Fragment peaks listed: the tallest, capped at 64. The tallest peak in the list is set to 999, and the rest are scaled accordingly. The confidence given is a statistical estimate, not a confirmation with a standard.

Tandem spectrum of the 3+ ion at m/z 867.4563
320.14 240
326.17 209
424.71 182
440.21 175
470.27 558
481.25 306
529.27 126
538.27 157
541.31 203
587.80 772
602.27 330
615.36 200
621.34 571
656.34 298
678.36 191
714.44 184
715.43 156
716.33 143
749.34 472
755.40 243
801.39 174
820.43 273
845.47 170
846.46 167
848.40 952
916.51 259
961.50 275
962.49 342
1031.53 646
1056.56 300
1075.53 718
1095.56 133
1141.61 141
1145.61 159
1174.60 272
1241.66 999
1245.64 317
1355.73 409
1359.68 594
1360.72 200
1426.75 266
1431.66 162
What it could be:
1. (pyro)-QHAPNAFVINVANPLDAMVFALHK	99%
PTMs: cyclisation to pyroglutamate on the N-terminus | Theoretical neutral mass: 2599.3369 Da | Precursor mass error: +3.9 ppm | Intensity explained: 75% | Backbone bonds with an ion: 14 of 23 | From protein: Malate dehydrogenase (mdh, Q6ZZC6) | Taxon: Myxococcus xanthus
Explained peaks: 320.14 -> b3, 326.17 -> int(PLD), 424.71 -> b8^2+, 440.21 -> int(NPLD), 481.25 -> b9^2+, 529.27 -> b10-18^2+, 538.27 -> b10^2+, 587.80 -> b11^2+, 602.27 -> b6, 615.36 -> y5, 621.34 -> y11^2+, 678.36 -> y12^2+, 714.44 -> y6, 749.34 -> b7, 820.43 -> y15^2+, 845.47 -> y7, 848.40 -> b8, 916.51 -> y8, 961.50 -> b9, 1031.53 -> y9, 1075.53 -> b10, 1174.60 -> b11, 1241.66 -> y11, 1245.64 -> b12, 1355.73 -> y12, 1359.68 -> b13, 1426.75 -> y13

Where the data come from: The sample under study is from Myxococcus xanthus DK 1622. Cleaved with trypsin. These are HCD spectra acquired on Orbitrap Exploris 480.